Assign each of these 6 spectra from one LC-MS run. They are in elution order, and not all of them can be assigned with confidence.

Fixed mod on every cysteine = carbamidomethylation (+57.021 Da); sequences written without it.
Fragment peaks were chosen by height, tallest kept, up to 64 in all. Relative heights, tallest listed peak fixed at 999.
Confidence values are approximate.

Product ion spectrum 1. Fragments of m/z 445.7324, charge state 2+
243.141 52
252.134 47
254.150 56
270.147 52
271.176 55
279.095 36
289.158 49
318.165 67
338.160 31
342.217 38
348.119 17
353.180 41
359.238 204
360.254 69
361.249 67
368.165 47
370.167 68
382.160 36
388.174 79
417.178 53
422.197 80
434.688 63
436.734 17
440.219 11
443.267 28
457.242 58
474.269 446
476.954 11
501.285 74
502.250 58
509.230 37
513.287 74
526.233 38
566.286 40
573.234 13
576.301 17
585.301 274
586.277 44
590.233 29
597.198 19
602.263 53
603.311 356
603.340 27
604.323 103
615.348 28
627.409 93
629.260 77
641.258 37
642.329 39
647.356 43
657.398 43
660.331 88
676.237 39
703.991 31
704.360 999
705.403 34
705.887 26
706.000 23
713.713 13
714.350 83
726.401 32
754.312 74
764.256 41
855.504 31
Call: no peptide assigned
Neutral mass: 889.450 Da

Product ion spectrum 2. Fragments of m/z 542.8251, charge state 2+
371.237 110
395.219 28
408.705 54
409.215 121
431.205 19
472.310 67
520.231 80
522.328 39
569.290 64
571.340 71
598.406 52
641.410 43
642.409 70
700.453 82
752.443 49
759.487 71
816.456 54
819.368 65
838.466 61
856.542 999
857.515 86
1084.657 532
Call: IDPTLTLRR
How sure: uncertain, 45%
Alternatives: none of these, uncertain, 55%
Neutral mass: 1083.636 Da
What each peak is: 371.237 [y6-H2O 2+], 409.215 [b4-H2O], 641.410 [y5-NH3], 759.487 [y6], 856.542 [y7]

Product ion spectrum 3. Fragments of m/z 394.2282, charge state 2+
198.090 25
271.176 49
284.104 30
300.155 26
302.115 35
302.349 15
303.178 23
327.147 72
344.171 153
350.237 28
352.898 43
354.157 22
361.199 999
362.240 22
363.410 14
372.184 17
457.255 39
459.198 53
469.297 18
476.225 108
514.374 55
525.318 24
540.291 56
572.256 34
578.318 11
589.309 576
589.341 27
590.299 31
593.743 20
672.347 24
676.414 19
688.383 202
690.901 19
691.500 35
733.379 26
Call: no confident match
Neutral mass: 786.442 Da

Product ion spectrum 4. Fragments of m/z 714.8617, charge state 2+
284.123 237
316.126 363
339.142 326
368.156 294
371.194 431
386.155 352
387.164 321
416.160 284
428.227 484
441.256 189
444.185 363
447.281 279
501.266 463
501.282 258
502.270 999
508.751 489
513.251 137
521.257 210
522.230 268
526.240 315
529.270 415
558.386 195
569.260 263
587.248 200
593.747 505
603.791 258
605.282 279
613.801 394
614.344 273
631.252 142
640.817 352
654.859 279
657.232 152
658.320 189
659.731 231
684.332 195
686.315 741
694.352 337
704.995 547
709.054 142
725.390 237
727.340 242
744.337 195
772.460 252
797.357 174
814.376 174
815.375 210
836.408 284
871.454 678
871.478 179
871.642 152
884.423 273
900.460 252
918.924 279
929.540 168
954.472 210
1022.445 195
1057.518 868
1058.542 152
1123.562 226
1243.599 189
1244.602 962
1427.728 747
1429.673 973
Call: unidentified
Neutral mass: 1427.709 Da
Some peaks fit a peptide that may have been co-isolated: AIGEWEQLPADAK, charge 2, m/z 714.36; its peaks: 371.194 [b4], 501.266 [y5], 686.315 [b6], 814.376 [b7], 871.454 [y8], 1243.599 [y11]

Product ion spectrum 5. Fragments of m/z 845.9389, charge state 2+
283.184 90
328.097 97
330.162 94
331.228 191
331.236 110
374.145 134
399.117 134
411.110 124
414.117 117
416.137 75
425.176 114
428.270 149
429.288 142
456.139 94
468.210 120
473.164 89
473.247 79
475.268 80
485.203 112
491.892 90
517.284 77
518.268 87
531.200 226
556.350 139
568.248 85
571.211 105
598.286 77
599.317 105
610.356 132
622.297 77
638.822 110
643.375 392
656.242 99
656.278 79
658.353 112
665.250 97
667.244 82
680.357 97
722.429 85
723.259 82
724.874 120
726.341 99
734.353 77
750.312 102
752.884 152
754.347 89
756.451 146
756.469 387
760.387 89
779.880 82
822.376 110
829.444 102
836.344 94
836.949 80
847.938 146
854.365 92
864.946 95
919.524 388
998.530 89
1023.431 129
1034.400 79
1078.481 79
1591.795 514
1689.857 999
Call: unidentified
Neutral mass: 1689.863 Da

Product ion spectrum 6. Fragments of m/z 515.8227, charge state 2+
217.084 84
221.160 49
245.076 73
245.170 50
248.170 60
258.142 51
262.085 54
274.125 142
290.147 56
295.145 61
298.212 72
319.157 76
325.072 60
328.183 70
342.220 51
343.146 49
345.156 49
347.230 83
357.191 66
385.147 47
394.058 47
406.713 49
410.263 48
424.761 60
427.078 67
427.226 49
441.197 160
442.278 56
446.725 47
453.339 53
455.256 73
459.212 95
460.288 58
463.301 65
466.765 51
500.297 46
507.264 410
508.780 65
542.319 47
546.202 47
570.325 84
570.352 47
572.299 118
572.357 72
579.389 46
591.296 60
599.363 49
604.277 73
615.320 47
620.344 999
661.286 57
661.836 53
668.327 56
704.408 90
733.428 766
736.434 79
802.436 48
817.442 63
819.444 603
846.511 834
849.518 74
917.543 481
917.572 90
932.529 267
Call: not identified
Neutral mass: 1029.631 Da

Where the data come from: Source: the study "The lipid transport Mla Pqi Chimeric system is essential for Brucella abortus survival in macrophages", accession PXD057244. The sample was prepared from Brucella abortus. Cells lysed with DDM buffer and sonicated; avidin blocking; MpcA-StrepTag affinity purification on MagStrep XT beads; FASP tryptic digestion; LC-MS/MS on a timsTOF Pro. Sample details: material: cell lysate; extract: Strep-tag affinity pull-down of MpcA (MagStrep XT beads). Digestion protease: trypsin. The data come from timsTOF Pro.